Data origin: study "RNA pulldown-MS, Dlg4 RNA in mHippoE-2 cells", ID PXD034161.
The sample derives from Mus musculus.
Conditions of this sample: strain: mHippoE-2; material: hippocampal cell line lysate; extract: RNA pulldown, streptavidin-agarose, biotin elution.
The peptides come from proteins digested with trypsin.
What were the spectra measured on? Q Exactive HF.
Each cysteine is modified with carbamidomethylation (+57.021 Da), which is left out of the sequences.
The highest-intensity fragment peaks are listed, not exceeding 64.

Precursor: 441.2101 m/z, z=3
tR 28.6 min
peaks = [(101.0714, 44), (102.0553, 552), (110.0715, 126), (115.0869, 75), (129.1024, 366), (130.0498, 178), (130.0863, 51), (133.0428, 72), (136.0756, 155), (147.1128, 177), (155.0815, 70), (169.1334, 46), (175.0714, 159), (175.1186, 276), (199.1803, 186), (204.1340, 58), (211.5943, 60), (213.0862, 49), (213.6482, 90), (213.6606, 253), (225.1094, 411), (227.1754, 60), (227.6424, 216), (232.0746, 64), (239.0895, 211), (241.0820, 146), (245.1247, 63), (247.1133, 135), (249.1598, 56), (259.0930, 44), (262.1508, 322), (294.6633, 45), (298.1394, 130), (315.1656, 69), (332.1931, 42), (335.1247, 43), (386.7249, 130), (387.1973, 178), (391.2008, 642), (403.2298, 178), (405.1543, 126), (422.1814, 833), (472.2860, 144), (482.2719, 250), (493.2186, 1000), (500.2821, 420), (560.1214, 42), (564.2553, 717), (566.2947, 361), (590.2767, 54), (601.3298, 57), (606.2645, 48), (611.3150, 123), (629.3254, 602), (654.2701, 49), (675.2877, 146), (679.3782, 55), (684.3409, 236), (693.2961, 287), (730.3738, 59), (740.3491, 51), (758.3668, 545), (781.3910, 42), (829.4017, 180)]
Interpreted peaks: y1 (175.1186) | y2 (262.1508) | y3 (422.1814) | y3 2+ (211.5943) | y4 (493.2186) | y4 2+ (247.1133) | y5 (564.2553) | y6 (693.2961) | b3 (387.1973) | b4 (500.2821) | b5 (629.3254) | b5 2+ (315.1656) | b6 (758.3668) | b7 (829.4017) | y2-NH3 (245.1247) | y3-NH3 (405.1543) | y6-H2O (675.2877) | b4-H2O (482.2719) | b5-H2O (611.3150) | b6-H2O (740.3491) | a1 (102.0553) | a4 (472.2860) | a5 (601.3298) | a6 (730.3738) | internal AC (232.0746) | internal EE-H2O (241.0820) | internal EE (259.0930) | C(cam) immonium (133.0428)
First choice: ERTIEEAACSR
Match probability: 99%
Other possibilities: n/a
Modifications: only the fixed ones | Elemental formula: C51H88N18O21S | Calculated monoisotopic mass: 1320.6092 Da | Error: -0.6 ppm | Bond coverage: 8 of 10 | Source protein: Nestin (Nes, Q6P5H2) | Location: 103-113 | Order not shown by the fragments: E1-T3